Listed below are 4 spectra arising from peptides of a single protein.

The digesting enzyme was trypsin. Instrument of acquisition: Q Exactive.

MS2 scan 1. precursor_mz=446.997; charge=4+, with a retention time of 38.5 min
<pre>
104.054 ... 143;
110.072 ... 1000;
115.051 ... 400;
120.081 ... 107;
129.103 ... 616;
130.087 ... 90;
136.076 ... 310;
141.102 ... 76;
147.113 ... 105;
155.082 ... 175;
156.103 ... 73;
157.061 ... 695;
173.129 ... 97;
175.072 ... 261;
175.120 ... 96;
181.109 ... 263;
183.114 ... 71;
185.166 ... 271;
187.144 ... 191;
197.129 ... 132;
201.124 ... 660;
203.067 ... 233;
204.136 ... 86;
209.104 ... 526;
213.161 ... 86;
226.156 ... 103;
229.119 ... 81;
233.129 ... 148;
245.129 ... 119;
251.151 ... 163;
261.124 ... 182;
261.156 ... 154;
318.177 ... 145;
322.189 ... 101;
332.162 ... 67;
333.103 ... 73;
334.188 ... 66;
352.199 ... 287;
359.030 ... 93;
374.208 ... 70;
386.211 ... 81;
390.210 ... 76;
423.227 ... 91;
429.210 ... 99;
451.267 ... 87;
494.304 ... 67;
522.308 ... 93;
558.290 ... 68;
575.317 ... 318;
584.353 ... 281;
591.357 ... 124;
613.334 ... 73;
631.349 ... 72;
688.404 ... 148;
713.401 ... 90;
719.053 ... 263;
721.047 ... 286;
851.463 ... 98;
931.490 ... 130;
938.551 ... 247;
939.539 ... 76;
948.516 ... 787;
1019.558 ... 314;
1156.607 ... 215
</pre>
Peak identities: 147.11 [y1], 204.14 [y2], 318.18 [y3], 575.32 [y5], 688.40 [y6], 851.46 [y7], 948.52 [y8], 1019.56 [y9], 1156.61 [y10], 386.21 [y10^3], 203.07 [b2], 129.10 [y1-H2O], 130.09 [y1-NH3], 429.21 [y4-H2O], 558.29 [y5-NH3], 931.49 [y8-NH3], 175.07 [a2], 322.19 [internal LHA], 332.16 [internal APY], 334.19 [internal TLH-H2O], 352.20 [internal TLH], 374.21 [internal PYI], 451.27 [internal VTLH], 631.35 [internal PYIKE], 110.07 [imm. H], 136.08 [imm. Y]
Call: SDIVTLHAPYIKENGK (confident, 99%)

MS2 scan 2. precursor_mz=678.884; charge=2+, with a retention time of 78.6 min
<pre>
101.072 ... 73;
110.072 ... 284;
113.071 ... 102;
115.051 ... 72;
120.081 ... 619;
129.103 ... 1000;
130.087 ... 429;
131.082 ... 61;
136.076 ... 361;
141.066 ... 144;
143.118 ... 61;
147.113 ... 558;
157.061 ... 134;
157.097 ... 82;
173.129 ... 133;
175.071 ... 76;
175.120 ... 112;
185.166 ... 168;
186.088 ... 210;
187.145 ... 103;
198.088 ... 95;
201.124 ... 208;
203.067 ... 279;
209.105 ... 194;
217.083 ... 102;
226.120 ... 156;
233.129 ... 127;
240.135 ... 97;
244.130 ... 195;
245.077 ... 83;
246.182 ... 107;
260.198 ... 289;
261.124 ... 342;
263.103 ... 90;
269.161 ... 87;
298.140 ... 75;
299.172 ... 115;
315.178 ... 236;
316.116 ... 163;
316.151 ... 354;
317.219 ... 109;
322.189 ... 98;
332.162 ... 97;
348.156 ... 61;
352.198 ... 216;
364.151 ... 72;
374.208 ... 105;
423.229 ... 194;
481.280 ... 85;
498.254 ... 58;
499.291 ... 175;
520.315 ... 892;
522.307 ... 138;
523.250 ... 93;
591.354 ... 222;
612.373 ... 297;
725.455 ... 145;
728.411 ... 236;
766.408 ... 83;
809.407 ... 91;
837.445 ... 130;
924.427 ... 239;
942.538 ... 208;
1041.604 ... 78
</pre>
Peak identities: 147.11 [y1], 260.20 [y2], 520.32 [y4], 591.35 [y5], 728.41 [y6], 942.54 [y8], 1041.60 [y9], 203.07 [b2], 316.15 [b3], 766.41 [b7], 837.45 [b8], 129.10 [y1-H2O], 130.09 [y1-NH3], 298.14 [b3-H2O], 498.25 [b5-H2O], 175.07 [a2], 322.19 [internal LHA], 332.16 [internal APY], 352.20 [internal TLH], 374.21 [internal PYI], 110.07 [imm. H], 136.08 [imm. Y]
Call: SDIVTLHAPYIK (confident, 99%)
Likely co-fragmented peptide: GVDKVIIAGGTVDTFDEAVK (3+), giving 157.10 [b2], 246.18 [y2], 317.22 [y3], 499.29 [b5], 612.37 [b6], 725.46 [b7], 809.41 [y7], 924.43 [y8]

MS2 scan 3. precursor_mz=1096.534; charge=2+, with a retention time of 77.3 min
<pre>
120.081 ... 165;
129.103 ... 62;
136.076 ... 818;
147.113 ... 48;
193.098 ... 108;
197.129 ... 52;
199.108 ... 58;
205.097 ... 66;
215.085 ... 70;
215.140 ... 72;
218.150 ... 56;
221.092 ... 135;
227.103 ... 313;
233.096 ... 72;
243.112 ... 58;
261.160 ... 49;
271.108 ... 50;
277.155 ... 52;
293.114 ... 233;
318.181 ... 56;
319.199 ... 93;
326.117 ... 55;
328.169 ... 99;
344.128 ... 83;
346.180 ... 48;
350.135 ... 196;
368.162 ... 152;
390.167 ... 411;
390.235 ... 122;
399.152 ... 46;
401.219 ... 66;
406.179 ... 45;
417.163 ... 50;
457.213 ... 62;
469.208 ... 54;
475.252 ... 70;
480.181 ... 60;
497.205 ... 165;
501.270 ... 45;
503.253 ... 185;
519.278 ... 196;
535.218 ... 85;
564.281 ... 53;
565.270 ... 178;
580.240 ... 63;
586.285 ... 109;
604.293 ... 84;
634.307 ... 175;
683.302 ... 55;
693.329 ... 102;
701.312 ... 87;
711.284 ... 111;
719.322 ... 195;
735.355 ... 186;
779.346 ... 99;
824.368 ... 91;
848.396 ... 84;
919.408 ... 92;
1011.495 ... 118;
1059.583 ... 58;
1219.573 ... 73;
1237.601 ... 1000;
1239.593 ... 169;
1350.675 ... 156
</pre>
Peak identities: 147.11 [y1], 218.15 [y2], 319.20 [y3], 390.24 [y4], 519.28 [y5], 634.31 [y6], 735.36 [y7], 1011.50 [y9], 1237.60 [y11], 1350.68 [y12], 205.10 [b2], 368.16 [b3], 497.21 [b4], 129.10 [y1-H2O], 501.27 [y5-H2O], 1219.57 [y11-H2O], 711.28 [b6-H2O], 824.37 [b7-H2O], 469.21 [a4], 193.10 [internal GY-CO], 197.13 [internal TL-H2O], 199.11 [internal PE-CO], 215.09 [internal MT-H2O], 215.14 [internal TL], 221.09 [internal GY], 227.10 [internal PE], 233.10 [internal MT], 277.16 [internal YL], 293.11 [internal YE], 328.17 [internal MTL-H2O], 346.18 [internal MTL], 350.14 [internal GYE], 390.17 [internal PEY], 417.16 [internal TDEA], 503.25 [internal IPEY], 719.32 [internal PEYLTD], 120.08 [imm. F], 136.08 [imm. Y]
Call: FGYEMTLIPEYLTDEATAK (confident, 99%)

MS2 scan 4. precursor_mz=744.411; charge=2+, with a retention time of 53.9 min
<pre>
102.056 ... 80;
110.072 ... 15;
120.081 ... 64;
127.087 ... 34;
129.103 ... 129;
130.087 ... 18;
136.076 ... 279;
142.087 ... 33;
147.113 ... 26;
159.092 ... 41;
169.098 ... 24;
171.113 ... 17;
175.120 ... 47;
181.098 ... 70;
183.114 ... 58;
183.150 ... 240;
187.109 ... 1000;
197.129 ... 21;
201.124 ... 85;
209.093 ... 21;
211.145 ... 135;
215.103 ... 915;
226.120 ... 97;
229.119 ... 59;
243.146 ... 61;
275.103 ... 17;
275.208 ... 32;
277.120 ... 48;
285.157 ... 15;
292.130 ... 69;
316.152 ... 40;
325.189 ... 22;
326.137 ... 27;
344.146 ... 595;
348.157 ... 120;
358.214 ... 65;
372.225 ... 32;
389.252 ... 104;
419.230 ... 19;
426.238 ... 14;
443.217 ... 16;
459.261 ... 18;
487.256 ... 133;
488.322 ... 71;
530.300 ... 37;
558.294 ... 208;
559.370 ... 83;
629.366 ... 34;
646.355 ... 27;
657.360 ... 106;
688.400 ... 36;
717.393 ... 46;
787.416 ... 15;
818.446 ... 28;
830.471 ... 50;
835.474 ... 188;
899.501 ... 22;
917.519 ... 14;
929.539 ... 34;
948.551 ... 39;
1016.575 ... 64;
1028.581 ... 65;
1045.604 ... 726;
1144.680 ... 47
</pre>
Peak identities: 147.11 [y1], 275.21 [y2], 389.25 [y3], 488.32 [y4], 688.40 [y6], 835.47 [y7], 948.55 [y8], 1045.60 [y9], 1144.68 [y10], 215.10 [b2], 344.15 [b3], 443.22 [b4], 129.10 [y1-H2O], 130.09 [y1-NH3], 372.23 [y3-NH3], 818.45 [y7-NH3], 1028.58 [y9-NH3], 326.14 [b3-H2O], 187.11 [a2], 316.15 [a3], 171.11 [internal AV], 183.15 [internal PI-CO], 197.13 [internal VP], 201.12 [internal VE-CO], 211.15 [internal PI], 229.12 [internal VE], 243.15 [internal NK], 277.12 [internal FE], 285.16 [internal AVN], 348.16 [internal FEA], 358.21 [internal PIF], 487.26 [internal PIFE], 558.29 [internal PIFEA], 657.36 [internal PIFEAV], 102.06 [imm. E], 120.08 [imm. F]
Call: DVEVPIFEAVNKK (confident, 99%)
Likely co-fragmented peptide: YQVYDWDNKSVLASGVVER (3+), giving 175.12 [y1], 292.13 [b2], 646.36 [y6], 717.39 [y7], 830.47 [y8], 929.54 [y9], 1016.58 [y10]

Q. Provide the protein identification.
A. D-lactate dehydrogenase (HMPREF9195_01426, A0AA87NM46, Treponema medium).

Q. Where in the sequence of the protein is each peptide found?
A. DVEVPIFEAVNKK (10-22), FGYEMTLIPEYLTDEATAK (23-41), SDIVTLHAPYIK (199-210), SDIVTLHAPYIKENGK (199-214).

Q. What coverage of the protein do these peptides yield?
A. The protein has 331 residues and they cover 48 of them (15%).